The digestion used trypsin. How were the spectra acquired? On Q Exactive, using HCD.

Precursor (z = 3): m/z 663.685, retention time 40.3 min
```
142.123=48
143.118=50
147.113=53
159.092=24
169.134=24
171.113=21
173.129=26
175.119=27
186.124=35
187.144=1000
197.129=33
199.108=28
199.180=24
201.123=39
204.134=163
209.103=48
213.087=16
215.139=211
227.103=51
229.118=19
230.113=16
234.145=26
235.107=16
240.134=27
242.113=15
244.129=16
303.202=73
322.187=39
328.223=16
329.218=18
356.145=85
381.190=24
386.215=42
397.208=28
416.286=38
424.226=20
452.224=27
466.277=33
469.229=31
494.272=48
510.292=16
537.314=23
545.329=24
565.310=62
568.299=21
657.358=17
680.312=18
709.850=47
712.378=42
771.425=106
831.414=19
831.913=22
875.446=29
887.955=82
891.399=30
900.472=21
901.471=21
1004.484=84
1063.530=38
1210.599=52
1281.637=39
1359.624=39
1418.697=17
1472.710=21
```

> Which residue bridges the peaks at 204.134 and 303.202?
The spacing of 99.068 matches valine (V), whose residue mass is 99.068.

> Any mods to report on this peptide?
No reportable modification.

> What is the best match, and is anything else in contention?
1. TILSGVHAFYEPEELVGK | confident

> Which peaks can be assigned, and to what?
y1	147.113
y2	204.134
y3	303.202
y4	416.286
y5	545.329
y7	771.425
y7^2+	386.215
y8	900.472
y9	1063.530
y10	1210.599
y11	1281.637
y12	1418.697
y12^2+	709.850
y15^2+	831.414
y16^2+	887.955
b2	215.139
b3	328.223
y2-H2O	186.124
b2-H2O	197.129
a2	187.144
int LS-CO	173.129
int EP-CO	199.108
int LS	201.123
int HA	209.103
int EP	227.103
int SGV	244.129
int EPE	356.145
int SGVH	381.190
int PEEL	469.229
int PEELV	568.299
y15^2+ isotope	831.913
y8 isotope	901.471

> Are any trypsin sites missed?
No missed cleavages.